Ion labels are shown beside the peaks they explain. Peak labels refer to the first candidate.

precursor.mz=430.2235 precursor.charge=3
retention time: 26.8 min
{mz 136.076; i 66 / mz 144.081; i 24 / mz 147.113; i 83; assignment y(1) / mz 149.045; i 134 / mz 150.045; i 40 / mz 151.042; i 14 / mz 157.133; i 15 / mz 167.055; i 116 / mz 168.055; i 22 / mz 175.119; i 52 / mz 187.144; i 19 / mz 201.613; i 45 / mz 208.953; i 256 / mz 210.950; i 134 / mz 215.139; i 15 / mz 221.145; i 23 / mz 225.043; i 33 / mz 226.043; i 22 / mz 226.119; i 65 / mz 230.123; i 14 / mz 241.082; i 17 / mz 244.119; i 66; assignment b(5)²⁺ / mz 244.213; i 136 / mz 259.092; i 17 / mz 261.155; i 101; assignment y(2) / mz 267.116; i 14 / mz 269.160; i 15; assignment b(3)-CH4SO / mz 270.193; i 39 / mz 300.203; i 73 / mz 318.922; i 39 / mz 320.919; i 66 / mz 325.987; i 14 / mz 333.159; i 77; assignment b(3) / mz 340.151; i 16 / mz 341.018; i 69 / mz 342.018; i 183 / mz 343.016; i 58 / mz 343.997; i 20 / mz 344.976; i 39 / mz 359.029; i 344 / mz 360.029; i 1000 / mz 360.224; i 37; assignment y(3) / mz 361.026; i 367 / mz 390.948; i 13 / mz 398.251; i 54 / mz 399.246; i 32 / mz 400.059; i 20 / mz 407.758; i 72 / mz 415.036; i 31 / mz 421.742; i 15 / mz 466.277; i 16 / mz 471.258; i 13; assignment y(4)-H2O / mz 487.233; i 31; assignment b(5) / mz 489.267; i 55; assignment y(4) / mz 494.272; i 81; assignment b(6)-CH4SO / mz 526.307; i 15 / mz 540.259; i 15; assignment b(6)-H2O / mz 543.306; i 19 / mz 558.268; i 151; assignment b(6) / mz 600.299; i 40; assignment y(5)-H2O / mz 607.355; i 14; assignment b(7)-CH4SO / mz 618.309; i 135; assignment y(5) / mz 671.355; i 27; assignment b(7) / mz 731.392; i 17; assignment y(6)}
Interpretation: KGM[Oxidation]PGAIEEVNK (prob. 0.99)
Modifications: oxidation on M3
Calculated monoisotopic mass: 1287.6493 Da
Precursor mass error: -0.5 ppm
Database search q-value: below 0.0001
Neutral mass: 1287.649 Da

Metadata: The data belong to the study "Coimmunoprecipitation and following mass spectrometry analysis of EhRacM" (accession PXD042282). In terms of species, the sample is from Entamoeba histolytica HM-1:IMSS. The sample: strain: HM-1:IMSS; material: trophozoites; genotype: HA-EhRacM overexpression; treatment: DSP crosslinking; medium: BIS medium; extract: anti-HA co-immunoprecipitation eluate. Proteolysis was carried out with trypsin. Tandem mass spectra were obtained on Orbitrap Fusion Lumos.